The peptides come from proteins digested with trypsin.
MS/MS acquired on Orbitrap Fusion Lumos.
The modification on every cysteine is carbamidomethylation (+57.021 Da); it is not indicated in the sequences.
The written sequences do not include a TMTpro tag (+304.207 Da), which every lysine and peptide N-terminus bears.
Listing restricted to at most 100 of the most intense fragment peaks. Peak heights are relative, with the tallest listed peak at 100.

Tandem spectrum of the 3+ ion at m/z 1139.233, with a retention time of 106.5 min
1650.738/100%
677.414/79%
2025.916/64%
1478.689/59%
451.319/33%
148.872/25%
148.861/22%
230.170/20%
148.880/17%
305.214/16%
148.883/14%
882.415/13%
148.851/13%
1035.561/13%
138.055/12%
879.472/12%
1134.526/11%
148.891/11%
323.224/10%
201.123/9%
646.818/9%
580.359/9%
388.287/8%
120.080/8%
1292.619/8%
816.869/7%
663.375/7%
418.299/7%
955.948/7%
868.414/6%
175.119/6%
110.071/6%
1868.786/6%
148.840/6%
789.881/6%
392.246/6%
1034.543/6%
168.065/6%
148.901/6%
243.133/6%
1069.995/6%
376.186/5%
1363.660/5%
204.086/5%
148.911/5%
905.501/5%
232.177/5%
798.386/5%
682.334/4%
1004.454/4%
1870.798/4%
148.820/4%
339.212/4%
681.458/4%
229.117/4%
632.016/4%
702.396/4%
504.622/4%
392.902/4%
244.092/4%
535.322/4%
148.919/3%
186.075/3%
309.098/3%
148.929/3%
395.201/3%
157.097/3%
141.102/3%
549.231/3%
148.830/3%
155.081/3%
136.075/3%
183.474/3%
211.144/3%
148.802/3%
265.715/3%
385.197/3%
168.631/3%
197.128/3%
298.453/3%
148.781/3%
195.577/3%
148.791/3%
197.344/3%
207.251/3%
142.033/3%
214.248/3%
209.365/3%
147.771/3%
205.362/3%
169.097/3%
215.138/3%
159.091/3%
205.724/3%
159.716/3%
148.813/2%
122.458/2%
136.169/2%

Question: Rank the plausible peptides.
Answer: SRDEIEEEAN[Deamidated]GDIFDIEIGVSDPEK - 0.99

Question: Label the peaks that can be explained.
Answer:
F immonium: 120.080
int GV: 157.097
int DI-CO: 201.123
int EI-CO: 215.138
int DI: 229.117
int EI: 243.133
int AN[Deamidated]G: 244.092
whole tag: 305.214
y3++: 339.212
int DIF: 376.186
b1+: 392.246
y1+: 451.319
y2+: 580.359
b8++: 646.818
b3+: 663.375
y3+: 677.414
b9++: 682.334
b12-H2O++: 816.869
y5+: 879.472
b13++: 882.415
b5+: 905.501
b14++: 955.948
b15-H2O++: 1004.454
b6+: 1034.543
y7+: 1035.561
b16++: 1069.995
b17++: 1134.526
b8+: 1292.619
b9+: 1363.660
b10+: 1478.689
b12+: 1650.738
b15+: 2025.916